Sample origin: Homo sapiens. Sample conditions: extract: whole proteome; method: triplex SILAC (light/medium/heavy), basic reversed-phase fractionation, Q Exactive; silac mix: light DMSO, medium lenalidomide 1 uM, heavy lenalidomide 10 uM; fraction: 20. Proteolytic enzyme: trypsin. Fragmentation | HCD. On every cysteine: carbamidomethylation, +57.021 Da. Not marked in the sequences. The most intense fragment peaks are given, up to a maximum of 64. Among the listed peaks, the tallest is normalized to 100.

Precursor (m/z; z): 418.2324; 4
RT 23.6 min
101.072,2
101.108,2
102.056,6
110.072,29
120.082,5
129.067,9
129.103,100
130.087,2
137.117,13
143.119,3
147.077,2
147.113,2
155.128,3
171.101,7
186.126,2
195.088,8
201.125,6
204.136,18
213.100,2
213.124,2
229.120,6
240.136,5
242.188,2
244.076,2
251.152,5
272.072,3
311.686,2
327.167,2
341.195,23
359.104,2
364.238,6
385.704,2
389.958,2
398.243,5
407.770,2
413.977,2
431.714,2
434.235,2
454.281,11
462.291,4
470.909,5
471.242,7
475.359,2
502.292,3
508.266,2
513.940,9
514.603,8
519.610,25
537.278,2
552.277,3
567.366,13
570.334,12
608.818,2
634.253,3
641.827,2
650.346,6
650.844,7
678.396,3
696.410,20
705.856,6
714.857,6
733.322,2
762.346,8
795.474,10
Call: IKECSEKVELIHGK
Reliability: 99%
Also possible: none found
Monoisotopic mass: 1668.8869 Da
Mass error: +8.1 ppm
Matched intensity: 76%
Bond coverage: 12 of 13
Taxon: Homo sapiens
Neutral mass: 1668.900 Da
Matched peaks:
101.108 → immonium K
102.056 → immonium E
110.072 → immonium H
129.103 → y1-H2O
130.087 → y1-NH3
147.113 → y1
171.101 → y3^2+
186.126 → y2-H2O
195.088 → HG internal
201.125 → VE-CO internal
204.136 → y2
229.120 → VE internal
242.188 → b2
251.152 → IH internal
341.195 → y3
364.238 → LIH internal
389.958 → y13^4+
398.243 → y7^2+
413.977 → parent-NH3^4+
454.281 → y4
462.291 → y8^2+
519.610 → y13^3+
552.277 → b9^2+
567.366 → y5
570.334 → y10^2+
608.818 → b10^2+
641.827 → y11-NH3^2+
650.346 → y11^2+
650.844 → y11^2+ 13C
678.396 → y6-H2O
696.410 → y6
705.856 → y12-H2O^2+
714.857 → y12^2+
795.474 → y7